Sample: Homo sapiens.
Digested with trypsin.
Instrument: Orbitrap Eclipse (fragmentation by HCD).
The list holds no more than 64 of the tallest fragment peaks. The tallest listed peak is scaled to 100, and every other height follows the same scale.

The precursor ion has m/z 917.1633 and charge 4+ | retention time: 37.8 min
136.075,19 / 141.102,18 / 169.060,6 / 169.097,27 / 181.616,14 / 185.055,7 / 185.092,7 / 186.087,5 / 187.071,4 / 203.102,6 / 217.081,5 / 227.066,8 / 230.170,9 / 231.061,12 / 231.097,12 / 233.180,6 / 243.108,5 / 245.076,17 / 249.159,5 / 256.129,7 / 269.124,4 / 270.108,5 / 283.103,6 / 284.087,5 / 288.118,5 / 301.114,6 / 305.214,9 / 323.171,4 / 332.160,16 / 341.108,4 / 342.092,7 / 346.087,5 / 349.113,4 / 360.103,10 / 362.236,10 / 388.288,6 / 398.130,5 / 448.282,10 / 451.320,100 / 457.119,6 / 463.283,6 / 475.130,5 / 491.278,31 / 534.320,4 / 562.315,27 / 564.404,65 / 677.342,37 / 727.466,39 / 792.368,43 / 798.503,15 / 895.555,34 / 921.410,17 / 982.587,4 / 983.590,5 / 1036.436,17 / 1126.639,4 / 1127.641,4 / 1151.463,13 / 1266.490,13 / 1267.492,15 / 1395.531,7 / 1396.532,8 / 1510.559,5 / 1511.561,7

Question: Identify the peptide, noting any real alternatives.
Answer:
#1 (+304.21)-GEADDEDDDEDGQDNQGTVTEGSSPAYLK(+304.21)	0.99

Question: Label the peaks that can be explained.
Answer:
451.320 → y(1)
564.404 → y(2)
727.466 → y(3)
798.503 → y(4)
895.555 → y(5)
448.282 → y(5)^2+
982.587 → y(6)
1126.639 → y(8)
362.236 → b(1)
491.278 → b(2)
562.315 → b(3)
677.342 → b(4)
792.368 → b(5)
921.410 → b(6)
1036.436 → b(7)
1151.463 → b(8)
1266.490 → b(9)
1395.531 → b(10)
1510.559 → b(11)
463.283 → a(2)
534.320 → a(3)
141.102 → internal-PA-CO
169.097 → internal-PA
185.092 → internal-SP
186.087 → internal-GQ
187.071 → internal-AD
203.102 → internal-TE-CO
217.081 → internal-DE-CO
227.066 → internal-DE-H2O
231.061 → internal-DD
231.097 → internal-TE
243.108 → internal-NQ
245.076 → internal-DE
256.129 → internal-SPA
270.108 → internal-TEG-H2O
288.118 → internal-TEG
301.114 → internal-DGQ
332.160 → internal-PAY
342.092 → internal-DDE-H2O
346.087 → internal-DDD
360.103 → internal-DDE
475.130 → internal-DDED
136.075 → imm. Y
305.214 → whole tag
983.590 → y(6) isotope
1127.641 → y(8) isotope
1267.492 → b(9) isotope
1396.532 → b(10) isotope
1511.561 → b(11) isotope

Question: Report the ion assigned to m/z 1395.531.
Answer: The annotation at m/z 1395.531 is b(10), which stands for the first 10 residues (GEADDEDDDE), charge 1+.

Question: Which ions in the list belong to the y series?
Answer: y1, y2, y3, y4, y5, y6 and y8.